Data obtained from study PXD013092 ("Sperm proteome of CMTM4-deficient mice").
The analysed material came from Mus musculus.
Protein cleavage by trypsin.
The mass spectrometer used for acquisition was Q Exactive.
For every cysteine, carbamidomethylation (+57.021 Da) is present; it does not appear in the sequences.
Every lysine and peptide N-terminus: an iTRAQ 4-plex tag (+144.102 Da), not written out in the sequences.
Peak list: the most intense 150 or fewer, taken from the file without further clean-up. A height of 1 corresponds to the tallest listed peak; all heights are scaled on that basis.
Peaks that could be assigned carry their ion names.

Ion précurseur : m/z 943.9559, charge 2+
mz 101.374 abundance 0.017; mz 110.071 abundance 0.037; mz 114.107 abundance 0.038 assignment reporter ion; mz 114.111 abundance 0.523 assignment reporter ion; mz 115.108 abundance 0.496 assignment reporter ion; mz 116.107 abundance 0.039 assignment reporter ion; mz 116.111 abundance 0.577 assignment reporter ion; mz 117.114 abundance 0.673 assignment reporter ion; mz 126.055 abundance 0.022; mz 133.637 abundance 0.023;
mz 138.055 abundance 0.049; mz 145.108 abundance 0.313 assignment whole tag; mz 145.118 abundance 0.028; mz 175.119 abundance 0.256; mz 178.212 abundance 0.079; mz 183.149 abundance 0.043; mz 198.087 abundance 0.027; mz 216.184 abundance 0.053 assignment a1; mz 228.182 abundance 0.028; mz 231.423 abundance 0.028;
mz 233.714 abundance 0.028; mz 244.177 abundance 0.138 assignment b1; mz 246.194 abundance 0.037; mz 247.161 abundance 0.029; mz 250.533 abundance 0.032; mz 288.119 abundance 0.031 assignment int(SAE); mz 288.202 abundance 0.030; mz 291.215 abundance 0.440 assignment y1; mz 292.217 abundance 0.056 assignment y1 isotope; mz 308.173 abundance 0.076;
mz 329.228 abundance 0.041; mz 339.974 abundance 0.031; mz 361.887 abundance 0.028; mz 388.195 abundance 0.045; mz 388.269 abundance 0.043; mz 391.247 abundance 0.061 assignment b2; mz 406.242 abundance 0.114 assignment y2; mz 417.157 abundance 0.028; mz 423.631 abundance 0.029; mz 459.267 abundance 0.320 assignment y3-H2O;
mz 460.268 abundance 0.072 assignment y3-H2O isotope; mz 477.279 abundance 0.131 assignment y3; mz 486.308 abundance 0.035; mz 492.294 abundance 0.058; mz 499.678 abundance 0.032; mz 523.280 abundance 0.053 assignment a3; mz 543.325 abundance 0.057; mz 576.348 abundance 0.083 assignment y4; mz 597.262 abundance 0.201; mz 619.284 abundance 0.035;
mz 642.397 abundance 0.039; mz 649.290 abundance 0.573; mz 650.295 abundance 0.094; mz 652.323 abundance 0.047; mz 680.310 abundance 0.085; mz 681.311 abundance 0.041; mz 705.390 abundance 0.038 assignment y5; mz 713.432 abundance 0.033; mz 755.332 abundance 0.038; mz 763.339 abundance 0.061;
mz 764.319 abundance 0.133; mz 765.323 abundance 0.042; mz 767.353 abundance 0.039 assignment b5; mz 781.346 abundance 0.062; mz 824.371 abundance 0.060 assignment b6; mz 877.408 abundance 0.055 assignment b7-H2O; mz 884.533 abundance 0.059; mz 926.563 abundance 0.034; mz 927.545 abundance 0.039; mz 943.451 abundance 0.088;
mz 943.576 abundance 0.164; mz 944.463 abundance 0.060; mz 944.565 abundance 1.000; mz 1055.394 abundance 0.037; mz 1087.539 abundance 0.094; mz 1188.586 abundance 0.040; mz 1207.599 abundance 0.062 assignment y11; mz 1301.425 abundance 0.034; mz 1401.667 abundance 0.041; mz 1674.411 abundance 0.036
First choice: VFCESGASAEEVADK
Reliability: firm
Mods: only the fixed ones
Elemental formula: C74[13C]6H127N19[15N]2O29S
Calculated mass: 1885.8971 Da
Explained intensity: 50%
Source protein: Threonine synthase-like 1 (Thnsl1, Q8BH55)
Residues: 201-215
Observed mass: 1885.897 Da
Stretches of unproven order: C3-E4, A7-E10